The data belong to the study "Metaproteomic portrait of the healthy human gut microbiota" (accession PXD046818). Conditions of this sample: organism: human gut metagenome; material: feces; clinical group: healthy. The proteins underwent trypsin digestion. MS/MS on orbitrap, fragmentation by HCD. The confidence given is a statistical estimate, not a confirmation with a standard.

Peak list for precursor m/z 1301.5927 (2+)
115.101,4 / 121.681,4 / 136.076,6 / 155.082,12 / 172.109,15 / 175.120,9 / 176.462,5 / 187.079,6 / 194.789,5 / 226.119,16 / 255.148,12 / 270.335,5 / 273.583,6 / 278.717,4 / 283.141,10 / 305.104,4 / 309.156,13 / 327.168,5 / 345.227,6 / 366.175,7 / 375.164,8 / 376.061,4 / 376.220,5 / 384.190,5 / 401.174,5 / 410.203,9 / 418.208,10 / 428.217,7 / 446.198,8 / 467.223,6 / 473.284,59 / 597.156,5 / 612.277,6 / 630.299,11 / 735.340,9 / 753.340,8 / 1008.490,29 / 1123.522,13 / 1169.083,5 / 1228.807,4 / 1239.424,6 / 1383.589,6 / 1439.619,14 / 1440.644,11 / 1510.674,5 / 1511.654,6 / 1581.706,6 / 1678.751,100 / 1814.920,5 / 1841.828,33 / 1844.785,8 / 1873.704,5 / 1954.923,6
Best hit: YGPGATTIYPAAGGSDDWAYDQGIR
Certainty: confident, 99%
Modified residues: none | Molecular formula: C116H164N30O39 | Precursor mass error: -2.4 ppm | Matched intensity: 64% | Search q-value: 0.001 | Measured neutral mass: 2601.171 Da | Cleavage: one end was not made by the enzyme | Residues the ladder does not order: Y1-G4, G13-D16, W18-D21, G23-I24
Peak labels:
m/z 136.076: imm(Y)
m/z 155.082: int(GP)
m/z 175.120: y1
m/z 226.119: int(PGA)
m/z 283.141: int(GPGA)
m/z 327.168: int(PGAT)
m/z 345.227: y3
m/z 375.164: b4
m/z 418.208: a5
m/z 428.217: int(PGATT)
m/z 446.198: b5
m/z 473.284: y4
m/z 630.299: b7-H2O
m/z 1008.490: y8
m/z 1123.522: y9
m/z 1439.619: y13
m/z 1510.674: y14
m/z 1581.706: y15
m/z 1678.751: y16
m/z 1841.828: y17
m/z 1954.923: y18